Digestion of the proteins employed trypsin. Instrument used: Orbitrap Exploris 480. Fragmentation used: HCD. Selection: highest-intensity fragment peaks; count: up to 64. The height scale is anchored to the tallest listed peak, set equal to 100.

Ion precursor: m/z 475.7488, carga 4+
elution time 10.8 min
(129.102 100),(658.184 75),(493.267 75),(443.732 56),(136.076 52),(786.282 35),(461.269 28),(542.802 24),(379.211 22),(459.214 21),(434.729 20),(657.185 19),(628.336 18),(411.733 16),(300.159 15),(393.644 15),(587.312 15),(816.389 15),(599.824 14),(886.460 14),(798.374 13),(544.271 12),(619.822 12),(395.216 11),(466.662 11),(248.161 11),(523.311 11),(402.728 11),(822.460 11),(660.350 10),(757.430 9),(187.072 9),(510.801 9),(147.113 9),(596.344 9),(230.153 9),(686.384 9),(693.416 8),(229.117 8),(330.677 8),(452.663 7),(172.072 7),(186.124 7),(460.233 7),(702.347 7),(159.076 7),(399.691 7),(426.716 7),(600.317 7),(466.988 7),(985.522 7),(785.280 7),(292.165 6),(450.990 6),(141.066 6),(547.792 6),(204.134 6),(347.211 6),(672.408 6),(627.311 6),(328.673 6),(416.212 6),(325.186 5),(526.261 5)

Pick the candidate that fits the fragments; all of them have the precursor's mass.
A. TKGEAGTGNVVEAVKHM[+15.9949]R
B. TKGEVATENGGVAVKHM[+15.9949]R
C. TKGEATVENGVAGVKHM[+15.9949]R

A

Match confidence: 99%
Ion assignments: 230.15 -> b2, 300.16 -> internal VEA, 347.21 -> y6-CH4SO++, 379.21 -> y6++, 395.22 -> y3-CH4SO, 399.69 -> b9-H2O++, 411.73 -> y7-CH4SO++, 416.21 -> b4, 434.73 -> y7-H2O++, 443.73 -> y7++, 459.21 -> y3, 461.27 -> y8-CH4SO++, 493.27 -> y8++, 510.80 -> y9-CH4SO++, 523.31 -> y4-CH4SO, 526.26 -> b6-H2O, 542.80 -> y9++, 544.27 -> b6, 587.31 -> y4, 599.82 -> y10++, 600.32 -> y17+++, 619.82 -> y11-NH3++, 627.31 -> b7-H2O, 628.34 -> y11++, 686.38 -> y5, 693.42 -> y6-CH4SO, 702.35 -> b8, 798.37 -> b9-H2O, 816.39 -> b9, 822.46 -> y7-CH4SO, 886.46 -> y7, 985.52 -> y8